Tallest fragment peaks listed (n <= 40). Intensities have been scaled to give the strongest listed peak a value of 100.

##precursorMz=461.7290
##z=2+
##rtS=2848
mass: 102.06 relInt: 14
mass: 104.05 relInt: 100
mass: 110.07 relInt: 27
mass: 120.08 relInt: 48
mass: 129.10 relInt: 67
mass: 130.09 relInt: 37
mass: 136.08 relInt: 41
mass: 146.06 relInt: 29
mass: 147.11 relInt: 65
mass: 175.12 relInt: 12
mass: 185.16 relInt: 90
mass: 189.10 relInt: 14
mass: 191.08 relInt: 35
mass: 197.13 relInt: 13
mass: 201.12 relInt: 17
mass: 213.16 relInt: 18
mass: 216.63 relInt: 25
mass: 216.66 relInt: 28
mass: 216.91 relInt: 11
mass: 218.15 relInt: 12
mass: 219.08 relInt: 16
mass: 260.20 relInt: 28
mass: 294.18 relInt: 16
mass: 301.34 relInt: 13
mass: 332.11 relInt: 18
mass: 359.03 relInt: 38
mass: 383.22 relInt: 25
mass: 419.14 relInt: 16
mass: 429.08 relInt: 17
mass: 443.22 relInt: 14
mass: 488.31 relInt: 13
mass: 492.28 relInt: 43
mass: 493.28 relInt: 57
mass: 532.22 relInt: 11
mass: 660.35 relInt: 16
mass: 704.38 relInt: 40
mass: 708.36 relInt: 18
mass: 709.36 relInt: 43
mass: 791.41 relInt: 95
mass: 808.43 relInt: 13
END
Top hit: MSSEDLLK
ID confidence: 99%
Modified residues: none
Precursor error: -4.6 ppm
Matched intensity: 43%
Bond coverage: 5 of 7
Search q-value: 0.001
Protein match: Dedicator of cytokinesis protein 10 (Dock10, Q8BZN6)
Protein's organism: Mus musculus
Order not fixed by the main ion series: S3-E4, D5-L6
Annotation: [(104.05, "imm. M"), (791.41, "y7+"), (129.10, "y1-H2O+"), (147.11, "y1+"), (704.38, "y6+"), (130.09, "y1-NH3+"), (191.08, "a2+"), (260.20, "y2+"), (332.11, "int(SED)"), (219.08, "b2+"), (419.14, "int(SSED)"), (102.06, "imm. E"), (488.31, "y4+")]

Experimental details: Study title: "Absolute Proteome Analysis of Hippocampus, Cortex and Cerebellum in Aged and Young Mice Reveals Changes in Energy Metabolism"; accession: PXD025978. Source organism: Mus musculus. Sample conditions: strain: C57BL/10J; extract: SDS lysate, MED FASP LysC and trypsin digest. Digest: trypsin. Fragment spectra were generated by HCD and measured on Q Exactive HF.